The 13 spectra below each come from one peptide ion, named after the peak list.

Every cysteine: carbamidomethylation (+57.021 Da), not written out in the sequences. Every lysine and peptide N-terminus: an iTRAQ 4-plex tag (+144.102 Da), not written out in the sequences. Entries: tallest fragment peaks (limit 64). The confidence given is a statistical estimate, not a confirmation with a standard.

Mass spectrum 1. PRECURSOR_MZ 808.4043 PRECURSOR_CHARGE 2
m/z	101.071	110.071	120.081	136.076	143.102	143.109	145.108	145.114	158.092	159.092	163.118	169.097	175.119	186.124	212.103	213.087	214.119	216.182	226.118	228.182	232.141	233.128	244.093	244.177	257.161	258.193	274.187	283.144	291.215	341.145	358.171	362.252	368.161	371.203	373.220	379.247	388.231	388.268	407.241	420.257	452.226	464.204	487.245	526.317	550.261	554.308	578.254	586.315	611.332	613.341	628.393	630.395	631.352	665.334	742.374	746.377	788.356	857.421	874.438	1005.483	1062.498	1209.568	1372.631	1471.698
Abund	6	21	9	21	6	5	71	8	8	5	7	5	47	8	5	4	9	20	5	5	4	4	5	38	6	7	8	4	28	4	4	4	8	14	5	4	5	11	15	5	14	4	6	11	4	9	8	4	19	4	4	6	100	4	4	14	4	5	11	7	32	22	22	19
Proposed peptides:
1. VYFGMQDGSVNVR (very high, 99%)
Precursor error: -0.3 ppm
Share of listed intensity explained: 70%
Organism: Mus musculus
Stretches of unproven order: G8-V10
Matched peaks:
101.071 Imm-Q
120.081 Imm-F
136.076 Imm-Y
145.108 intact tag
158.092 y1-NH3
175.119 y1
186.124 VN-CO internal
214.119 VN internal
216.182 a1
244.093 QD internal
244.177 b1
257.161 y2-NH3
274.187 y2
358.171 GSVN internal
368.161 YFG internal
371.203 y3-NH3
379.247 a2
388.231 y3
407.241 b2
526.317 a3
554.308 b3
611.332 b4
613.341 y6-H2O
631.352 y6
742.374 b5
746.377 y7
874.438 y8
1005.483 y9
1062.498 y10
1209.568 y11
1372.631 y12

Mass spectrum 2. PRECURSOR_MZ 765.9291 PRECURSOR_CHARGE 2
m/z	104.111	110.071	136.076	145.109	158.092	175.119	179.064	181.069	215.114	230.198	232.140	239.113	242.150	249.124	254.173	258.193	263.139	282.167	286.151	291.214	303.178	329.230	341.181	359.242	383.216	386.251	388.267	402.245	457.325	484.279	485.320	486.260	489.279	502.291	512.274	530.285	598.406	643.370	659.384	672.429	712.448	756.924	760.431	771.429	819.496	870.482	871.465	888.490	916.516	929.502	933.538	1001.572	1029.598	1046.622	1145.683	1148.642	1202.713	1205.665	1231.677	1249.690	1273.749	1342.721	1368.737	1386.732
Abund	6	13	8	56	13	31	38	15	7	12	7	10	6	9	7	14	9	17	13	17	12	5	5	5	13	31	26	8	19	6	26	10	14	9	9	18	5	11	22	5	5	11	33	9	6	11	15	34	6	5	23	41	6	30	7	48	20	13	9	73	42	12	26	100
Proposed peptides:
1. HTFLQTGLSVAGR (very high, 99%)
Precursor error: +0.0 ppm
Share of listed intensity explained: 51%
Organism: Mus musculus
Stretches of unproven order: none
Matched peaks:
110.071 Imm-H
145.109 intact tag
158.092 y1-NH3
175.119 y1
215.114 y2-NH3
232.140 y2
242.150 LQ internal
249.124 TF internal
254.173 a1
282.167 b1
286.151 y3-NH3
303.178 y3
383.216 b2
402.245 y4
489.279 y5
502.291 a3
512.274 b3-H2O
530.285 b3
643.370 b4
659.384 y7
756.924 precursor-H2O 2+
760.431 y8
771.429 b5
870.482 y9-H2O
871.465 y9-NH3
888.490 y9
929.502 b7
1001.572 y10
1148.642 y11
1231.677 y12-H2O
1249.690 y12

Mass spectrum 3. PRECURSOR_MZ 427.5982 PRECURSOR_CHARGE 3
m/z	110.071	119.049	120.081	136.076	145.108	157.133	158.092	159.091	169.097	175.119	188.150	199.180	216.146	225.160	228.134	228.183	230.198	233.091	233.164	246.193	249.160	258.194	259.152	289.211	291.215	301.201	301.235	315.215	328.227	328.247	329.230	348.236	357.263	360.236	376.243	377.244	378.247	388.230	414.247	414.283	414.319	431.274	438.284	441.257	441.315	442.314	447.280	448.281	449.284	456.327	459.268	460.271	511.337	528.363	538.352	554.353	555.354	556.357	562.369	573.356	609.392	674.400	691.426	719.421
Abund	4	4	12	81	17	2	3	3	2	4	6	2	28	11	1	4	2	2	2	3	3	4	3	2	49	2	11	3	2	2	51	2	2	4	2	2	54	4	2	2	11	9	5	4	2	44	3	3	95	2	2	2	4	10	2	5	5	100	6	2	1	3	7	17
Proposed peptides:
1. AILNYIASK (very high, 99%)
Precursor error: -1.2 ppm
Share of listed intensity explained: 82%
Organism: Mus musculus
Stretches of unproven order: none
Matched peaks:
136.076 Imm-Y
145.108 intact tag
188.150 a1
216.146 b1
228.134 LN internal
291.215 y1
301.235 a2
329.230 b2
360.236 y2-H2O
378.247 y2
414.319 a3
431.274 y3-H2O
442.314 b3
449.284 y3
528.363 a4
538.352 b4-H2O
556.357 b4
562.369 y4
691.426 a5
719.421 b5

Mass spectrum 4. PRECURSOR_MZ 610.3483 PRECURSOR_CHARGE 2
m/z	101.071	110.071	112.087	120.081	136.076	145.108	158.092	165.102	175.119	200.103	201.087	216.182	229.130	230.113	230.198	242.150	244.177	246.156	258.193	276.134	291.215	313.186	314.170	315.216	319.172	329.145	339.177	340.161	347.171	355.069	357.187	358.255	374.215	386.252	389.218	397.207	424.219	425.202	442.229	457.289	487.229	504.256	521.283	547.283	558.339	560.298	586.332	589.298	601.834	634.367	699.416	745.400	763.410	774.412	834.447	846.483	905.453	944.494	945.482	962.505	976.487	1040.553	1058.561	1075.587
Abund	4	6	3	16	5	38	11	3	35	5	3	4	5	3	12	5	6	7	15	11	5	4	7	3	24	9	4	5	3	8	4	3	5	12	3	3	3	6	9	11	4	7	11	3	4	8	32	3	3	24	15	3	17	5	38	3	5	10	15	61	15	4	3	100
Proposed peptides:
1. LQAEIFQAR (very high, 99%)
Precursor error: -1.8 ppm
Share of listed intensity explained: 66%
Organism: Mus musculus
Stretches of unproven order: none
Matched peaks:
101.071 Imm-Q
112.087 Imm-R-NH3
120.081 Imm-F
145.108 intact tag
158.092 y1-NH3
175.119 y1
200.103 QA internal
201.087 AE internal
229.130 y2-NH3
230.198 a1
246.156 y2
258.193 b1
276.134 FQ internal
314.170 AEI internal
329.145 QAE internal
347.171 FQA internal
357.187 y3-NH3
358.255 a2
374.215 y3
386.252 b2
389.218 IFQ internal
442.229 QAEI internal
457.289 b3
504.256 y4-NH3
521.283 y4
558.339 a4
586.332 b4
601.834 precursor-NH3 2+
634.367 y5
699.416 b5
745.400 y6-H2O
763.410 y6
834.447 y7
846.483 b6
944.494 y8-H2O
945.482 y8-NH3
962.505 y8

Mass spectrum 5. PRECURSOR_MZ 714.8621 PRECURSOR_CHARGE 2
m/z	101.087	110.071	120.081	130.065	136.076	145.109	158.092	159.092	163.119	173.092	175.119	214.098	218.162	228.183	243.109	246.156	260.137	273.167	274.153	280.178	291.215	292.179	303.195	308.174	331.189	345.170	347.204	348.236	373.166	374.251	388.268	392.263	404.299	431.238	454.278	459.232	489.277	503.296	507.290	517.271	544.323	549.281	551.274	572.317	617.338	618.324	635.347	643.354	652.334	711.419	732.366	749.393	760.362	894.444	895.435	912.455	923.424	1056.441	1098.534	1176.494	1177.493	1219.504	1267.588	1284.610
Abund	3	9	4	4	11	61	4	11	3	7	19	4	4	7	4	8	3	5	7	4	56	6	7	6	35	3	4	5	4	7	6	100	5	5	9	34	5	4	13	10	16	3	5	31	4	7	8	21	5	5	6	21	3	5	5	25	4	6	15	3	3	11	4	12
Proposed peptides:
1. WWYNQDTK (very high, 99%)
Precursor error: +1.3 ppm
Share of listed intensity explained: 57%
Organism: Mus musculus
Stretches of unproven order: none
Matched peaks:
136.076 Imm-Y
145.109 intact tag
159.092 Imm-W
243.109 NQ internal
291.215 y1
303.195 a1
331.189 b1
374.251 y2-H2O
392.263 y2
489.277 a2
507.290 y3
517.271 b2
617.338 y4-H2O
618.324 y4-NH3
635.347 y4
652.334 a3
732.366 y5-NH3
749.393 y5
894.444 y6-H2O
895.435 y6-NH3
912.455 y6
1098.534 y7

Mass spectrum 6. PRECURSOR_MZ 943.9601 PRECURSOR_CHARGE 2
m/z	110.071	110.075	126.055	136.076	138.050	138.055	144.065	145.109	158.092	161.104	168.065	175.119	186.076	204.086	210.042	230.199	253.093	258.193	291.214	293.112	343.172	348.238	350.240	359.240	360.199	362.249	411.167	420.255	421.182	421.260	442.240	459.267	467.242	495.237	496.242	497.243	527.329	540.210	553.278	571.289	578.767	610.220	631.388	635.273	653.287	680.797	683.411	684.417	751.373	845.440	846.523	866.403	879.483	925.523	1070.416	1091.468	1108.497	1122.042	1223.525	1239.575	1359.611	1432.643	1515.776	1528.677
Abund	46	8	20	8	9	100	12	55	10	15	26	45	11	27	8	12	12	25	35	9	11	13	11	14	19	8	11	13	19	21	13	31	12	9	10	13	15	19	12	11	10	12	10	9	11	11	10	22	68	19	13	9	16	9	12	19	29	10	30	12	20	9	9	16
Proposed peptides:
1. ITPAHDQNDYEVGQR (very high, 99%)
Precursor error: +0.9 ppm
Share of listed intensity explained: 44%
Organism: Mus musculus
Stretches of unproven order: P3-A4, Q7-N8, Y10-E11, G13-Q14
Matched peaks:
110.071 Imm-H
136.076 Imm-Y
145.109 intact tag
158.092 y1-NH3
175.119 y1
230.199 a1
258.193 b1
343.172 y3-NH3
359.240 b2
360.199 y3
421.182 PAHD internal
442.240 y4-NH3
459.267 y4
527.329 b4
571.289 y5-NH3
680.797 y11 2+
751.373 y6
866.403 y7
1091.468 y9-NH3
1108.497 y9
1223.525 y10
1528.677 y13

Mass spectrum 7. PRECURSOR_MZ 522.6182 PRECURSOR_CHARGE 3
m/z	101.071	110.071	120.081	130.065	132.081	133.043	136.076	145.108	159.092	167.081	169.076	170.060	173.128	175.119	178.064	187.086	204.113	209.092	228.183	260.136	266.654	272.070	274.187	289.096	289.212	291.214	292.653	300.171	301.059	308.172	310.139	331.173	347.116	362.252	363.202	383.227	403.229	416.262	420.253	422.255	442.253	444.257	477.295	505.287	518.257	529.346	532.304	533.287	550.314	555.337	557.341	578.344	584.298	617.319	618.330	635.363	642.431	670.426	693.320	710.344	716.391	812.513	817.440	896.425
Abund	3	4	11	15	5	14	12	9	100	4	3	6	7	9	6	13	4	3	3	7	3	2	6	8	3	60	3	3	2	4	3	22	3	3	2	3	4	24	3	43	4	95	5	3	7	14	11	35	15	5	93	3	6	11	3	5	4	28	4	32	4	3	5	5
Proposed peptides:
1. DALLLWCQMK (very high, 99%)
Precursor error: -1.4 ppm
Share of listed intensity explained: 76%
Stretches of unproven order: none
Matched peaks:
101.071 Imm-Q
133.043 Imm-C(cam)
145.108 intact tag
159.092 Imm-W
260.136 b1
274.187 y1-NH3
289.096 CQ internal
291.214 y1
300.171 LW internal
331.173 b2
347.116 WC internal
416.262 a3
422.255 y2
444.257 b3
529.346 a4
532.304 y3-H2O
533.287 y3-NH3
550.314 y3
557.341 b4
642.431 a5
670.426 b5
693.320 y4-NH3
710.344 y4
896.425 y5

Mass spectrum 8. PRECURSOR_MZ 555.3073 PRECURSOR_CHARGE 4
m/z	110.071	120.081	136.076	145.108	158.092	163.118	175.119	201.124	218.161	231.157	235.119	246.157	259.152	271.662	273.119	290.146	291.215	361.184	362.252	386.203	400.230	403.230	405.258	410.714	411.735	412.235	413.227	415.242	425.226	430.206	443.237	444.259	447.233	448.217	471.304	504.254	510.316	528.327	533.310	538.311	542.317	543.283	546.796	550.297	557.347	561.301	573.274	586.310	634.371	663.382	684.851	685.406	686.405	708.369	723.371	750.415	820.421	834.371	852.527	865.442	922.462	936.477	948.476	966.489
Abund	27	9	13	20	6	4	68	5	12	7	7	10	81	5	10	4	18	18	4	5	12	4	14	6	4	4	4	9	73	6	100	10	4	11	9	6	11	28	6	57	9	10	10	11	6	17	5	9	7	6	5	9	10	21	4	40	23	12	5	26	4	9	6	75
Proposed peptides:
1. GELIQHISSEEPVLHNK (high, 90%)
Precursor error: +0.2 ppm
Share of listed intensity explained: 13%
Organism: Mus musculus
Stretches of unproven order: G1-L3, I7-L14
Matched peaks:
110.071 Imm-H
145.108 intact tag
271.662 y3 2+
291.215 y1
405.258 y2
411.735 b6 2+
444.259 b3
542.317 y3
546.796 b9-NH3 2+
557.347 b4
685.406 b5

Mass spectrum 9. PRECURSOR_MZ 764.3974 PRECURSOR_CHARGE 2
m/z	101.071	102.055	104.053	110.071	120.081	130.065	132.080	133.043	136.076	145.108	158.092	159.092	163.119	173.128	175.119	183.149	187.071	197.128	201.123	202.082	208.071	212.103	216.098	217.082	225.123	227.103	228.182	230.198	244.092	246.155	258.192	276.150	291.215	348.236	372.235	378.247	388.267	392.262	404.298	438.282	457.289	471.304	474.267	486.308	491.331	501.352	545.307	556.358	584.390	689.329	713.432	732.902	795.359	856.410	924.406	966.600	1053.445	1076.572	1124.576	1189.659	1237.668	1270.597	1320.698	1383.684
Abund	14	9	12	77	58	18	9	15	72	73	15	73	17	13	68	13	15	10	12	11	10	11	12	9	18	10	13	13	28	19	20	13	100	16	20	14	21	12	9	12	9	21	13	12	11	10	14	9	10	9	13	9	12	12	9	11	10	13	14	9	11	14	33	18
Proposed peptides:
1. LNNSVFQWYGR (high, 90%)
Precursor error: +3.3 ppm
Share of listed intensity explained: 35%
Stretches of unproven order: N3-V5, F6-G10
Matched peaks:
101.071 Imm-Q
120.081 Imm-F
136.076 Imm-Y
145.108 intact tag
158.092 y1-NH3
159.092 Imm-W
175.119 y1
230.198 a1
258.192 b1
372.235 b2
856.410 y6
1270.597 y10

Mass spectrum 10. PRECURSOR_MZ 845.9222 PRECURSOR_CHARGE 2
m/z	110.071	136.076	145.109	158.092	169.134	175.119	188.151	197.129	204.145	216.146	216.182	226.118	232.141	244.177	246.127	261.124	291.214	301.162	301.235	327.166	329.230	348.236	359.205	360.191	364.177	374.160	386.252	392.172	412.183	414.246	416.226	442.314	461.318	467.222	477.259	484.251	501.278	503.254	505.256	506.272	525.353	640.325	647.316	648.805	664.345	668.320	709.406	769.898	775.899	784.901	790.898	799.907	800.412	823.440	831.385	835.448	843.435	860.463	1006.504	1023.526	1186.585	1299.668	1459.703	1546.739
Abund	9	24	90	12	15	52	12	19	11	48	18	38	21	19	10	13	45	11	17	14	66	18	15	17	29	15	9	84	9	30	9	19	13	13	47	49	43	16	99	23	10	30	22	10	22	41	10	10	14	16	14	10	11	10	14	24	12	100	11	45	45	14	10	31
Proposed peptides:
1. SCLYYPVYPQTR (very high, 99%)
Precursor error: -0.5 ppm
Share of listed intensity explained: 64%
Organism: Mus musculus
Stretches of unproven order: P6-V7, P9-T11
Matched peaks:
136.076 Imm-Y
145.109 intact tag
158.092 y1-NH3
169.134 PV-CO internal
175.119 y1
197.129 PV internal
204.145 a1
226.118 PQ internal
232.141 b1
261.124 YP internal
327.166 PQT internal
360.191 YPV internal
364.177 a2
374.160 b2-H2O
392.172 b2
477.259 a3
484.251 y4-NH3
501.278 y4
505.256 b3
640.325 a4
647.316 y5-NH3
664.345 y5
668.320 b4
831.385 b5
843.435 y7-NH3
860.463 y7
1006.504 y8-NH3
1023.526 y8
1186.585 y9
1299.668 y10
1459.703 y11

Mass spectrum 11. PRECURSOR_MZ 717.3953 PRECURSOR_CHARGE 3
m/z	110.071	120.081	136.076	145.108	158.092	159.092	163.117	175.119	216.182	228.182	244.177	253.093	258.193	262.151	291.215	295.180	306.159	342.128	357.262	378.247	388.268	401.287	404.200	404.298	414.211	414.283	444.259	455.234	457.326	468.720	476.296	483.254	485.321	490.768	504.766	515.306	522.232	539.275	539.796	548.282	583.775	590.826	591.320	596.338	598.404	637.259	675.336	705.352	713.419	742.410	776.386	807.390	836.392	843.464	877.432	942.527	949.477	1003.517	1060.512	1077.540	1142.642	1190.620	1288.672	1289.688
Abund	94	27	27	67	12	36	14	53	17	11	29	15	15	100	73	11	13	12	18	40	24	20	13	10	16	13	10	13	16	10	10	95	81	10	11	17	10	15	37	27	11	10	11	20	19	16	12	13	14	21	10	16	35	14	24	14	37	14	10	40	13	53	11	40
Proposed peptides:
1. FDDDKVSIVTPEDILR (high, 90%)
Precursor error: +6.1 ppm
Share of listed intensity explained: 30%
Organism: Mus musculus
Stretches of unproven order: F1-D3, P11-D13
Matched peaks:
120.081 Imm-F
145.108 intact tag
158.092 y1-NH3
175.119 y1
342.128 PED internal
401.287 y3
455.234 b5 2+
504.766 b6 2+
522.232 b3
539.275 b7-H2O 2+
548.282 b7 2+
637.259 b4
742.410 y6
843.464 y7
942.527 y8
1077.540 b7-H2O
1142.642 y10
1190.620 b8-H2O
1289.688 b9-H2O

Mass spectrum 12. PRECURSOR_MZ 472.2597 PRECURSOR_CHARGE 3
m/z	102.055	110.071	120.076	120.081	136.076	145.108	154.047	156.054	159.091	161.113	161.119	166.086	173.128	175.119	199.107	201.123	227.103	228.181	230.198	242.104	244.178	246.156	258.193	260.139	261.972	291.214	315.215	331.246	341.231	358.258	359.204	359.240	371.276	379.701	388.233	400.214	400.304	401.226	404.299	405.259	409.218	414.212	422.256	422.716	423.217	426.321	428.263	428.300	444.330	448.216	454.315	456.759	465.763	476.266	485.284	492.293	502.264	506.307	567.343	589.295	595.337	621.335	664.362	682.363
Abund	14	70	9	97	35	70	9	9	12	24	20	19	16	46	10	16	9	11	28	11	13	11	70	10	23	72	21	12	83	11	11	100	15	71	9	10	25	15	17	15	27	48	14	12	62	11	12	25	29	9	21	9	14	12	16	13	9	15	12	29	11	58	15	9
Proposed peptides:
1. LYAEHSLLDLP (high, 90%)
Precursor error: -3.7 ppm
Share of listed intensity explained: 33%
Organism: Mus musculus
Stretches of unproven order: Y2-A3, L7-P11
Matched peaks:
102.055 Imm-E
110.071 Imm-H
136.076 Imm-Y
145.108 intact tag
230.198 a1
258.193 b1
379.701 b5 2+
414.212 b6-H2O 2+
423.217 b6 2+
492.293 b3
621.335 b4

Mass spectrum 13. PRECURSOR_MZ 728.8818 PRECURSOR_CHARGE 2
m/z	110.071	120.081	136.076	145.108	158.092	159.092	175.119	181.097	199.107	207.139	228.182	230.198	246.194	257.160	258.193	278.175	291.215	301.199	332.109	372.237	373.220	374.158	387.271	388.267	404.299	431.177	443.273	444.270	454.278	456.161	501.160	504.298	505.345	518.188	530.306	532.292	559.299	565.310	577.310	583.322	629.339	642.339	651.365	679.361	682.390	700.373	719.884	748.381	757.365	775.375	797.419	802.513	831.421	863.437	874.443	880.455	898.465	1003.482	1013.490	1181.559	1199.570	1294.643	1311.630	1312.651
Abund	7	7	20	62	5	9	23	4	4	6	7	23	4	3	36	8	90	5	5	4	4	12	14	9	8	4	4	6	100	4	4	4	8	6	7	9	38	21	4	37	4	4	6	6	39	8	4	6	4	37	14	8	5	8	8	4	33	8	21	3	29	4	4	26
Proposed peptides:
1. LWDTDVEYK (very high, 99%)
Precursor error: +0.1 ppm
Share of listed intensity explained: 71%
Organism: Mus musculus
Stretches of unproven order: none
Matched peaks:
136.076 Imm-Y
145.108 intact tag
159.092 Imm-W
230.198 a1
258.193 b1
291.215 y1
332.109 DTD internal
431.177 DTDV internal
444.270 b2
454.278 y2
518.188 WDTD internal
559.299 b3
565.310 y3-H2O
583.322 y3
642.339 b4-H2O
682.390 y4
757.365 b5-H2O
775.375 b5
797.419 y5
874.443 b6
880.455 y6-H2O
898.465 y6
1003.482 b7
1013.490 y7
1181.559 y8-H2O
1199.570 y8

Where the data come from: Organism of origin: Mus musculus. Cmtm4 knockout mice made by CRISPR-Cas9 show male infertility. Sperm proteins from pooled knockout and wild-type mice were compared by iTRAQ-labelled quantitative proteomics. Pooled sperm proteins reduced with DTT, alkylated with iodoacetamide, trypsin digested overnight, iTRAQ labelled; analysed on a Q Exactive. Sample conditions: material: sperm; itraq mix: Cmtm4 knockout and wild type. Proteins were cut into peptides with trypsin. Tandem mass spectra were obtained on Q Exactive.